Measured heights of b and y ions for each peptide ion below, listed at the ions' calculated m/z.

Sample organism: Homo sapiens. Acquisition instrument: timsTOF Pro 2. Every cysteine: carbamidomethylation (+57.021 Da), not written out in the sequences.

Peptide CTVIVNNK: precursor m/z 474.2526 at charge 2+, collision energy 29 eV
261.156 | 100 y2; 375.199 | 100 y3; 474.267 | 90 y4;
262.086 | 66 b2; 474.238 | 66 b4; 686.420 | 53 y6;
361.154 | 40 b3; 587.351 | 37 y5; 787.467 | 18 y7

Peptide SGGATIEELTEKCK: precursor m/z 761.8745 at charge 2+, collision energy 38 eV
374.167 | 100 b5; 665.329 | 82 y5; 435.238 | 78 y3;
778.413 | 46 y6; 273.119 | 39 b4; 1149.582 | 34 y9;
1250.630 | 34 y10; 564.281 | 33 y4; 1036.498 | 18 y8;
307.143 | 15 y2; 907.455 | 15 y7

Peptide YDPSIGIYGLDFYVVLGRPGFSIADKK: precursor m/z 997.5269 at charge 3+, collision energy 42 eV
1208.157 | 100 y22++; 1123.104 | 79 y20++; 576.266 | 70 b5;
746.372 | 66 b7; 1013.062 | 51 y18++; 463.182 | 49 b4;
909.435 | 47 b8; 1308.215 | 46 y24++; 559.819 | 44 y10++;
1179.646 | 41 y21++; 279.098 | 40 b2; 1041.573 | 40 y19++;
694.406 | 38 y13++; 644.872 | 38 y12++; 1265.654 | 38 b23++;
275.208 | 37 y2; 1079.541 | 28 b10; 899.007 | 27 y16++;
1264.699 | 24 y23++; 1063.552 | 21 b19++; 1175.653 | 19 y11;
633.288 | 18 b6; 1288.737 | 17 y12; 1356.742 | 15 y25++;
1358.687 | 15 b25++; 962.531 | 8 y9; 956.520 | 7 y17++

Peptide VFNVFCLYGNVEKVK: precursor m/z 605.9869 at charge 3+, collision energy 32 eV
773.452 | 100 y7; 678.853 | 58 y11++; 361.187 | 57 b3;
503.319 | 47 y4; 1214.566 | 47 b10; 247.144 | 37 b2;
1209.630 | 37 y10; 936.515 | 36 y8; 460.255 | 35 b4;
716.430 | 35 y6; 525.303 | 33 y9++; 374.276 | 31 y3;
602.387 | 25 y5; 728.387 | 25 y12++; 1356.698 | 25 y11;
858.943 | 23 y14++; 605.318 | 17 y10++; 785.408 | 17 y13++;
785.890 | 17 b13++; 835.424 | 16 b14++; 1049.599 | 7 y9;
246.181 | 7 y2

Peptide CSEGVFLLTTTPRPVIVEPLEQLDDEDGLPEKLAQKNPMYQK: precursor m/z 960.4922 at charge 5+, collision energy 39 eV
1000.530 | 100 b18++; 1052.523 | 100 y18++; 454.737 | 99 y7++;
1400.197 | 94 y24++; 1036.524 | 85 y8; 780.371 | 82 y6;
908.466 | 80 y7; 1295.129 | 80 y22++; 1166.578 | 70 y20++;
739.395 | 64 y12++; 533.202 | 63 b5; 1658.857 | 57 b15;
438.235 | 56 y3; 936.008 | 55 b17++; 995.009 | 54 y17++;
1110.036 | 53 y19++; 793.355 | 48 b7; 906.439 | 48 b8;
1107.562 | 45 y9; 680.271 | 40 b6; 872.974 | 36 y15++;
377.113 | 34 b3; 1220.646 | 32 y10; 1574.836 | 31 y13;
1230.607 | 28 y21++; 780.398 | 26 b14++; 1108.534 | 25 b10;
1170.119 | 15 b21++; 434.134 | 14 b4; 569.275 | 13 y4;
666.328 | 13 y5; 930.488 | 13 y16++; 787.922 | 11 y13++;
829.932 | 11 b15++; 1007.487 | 11 b9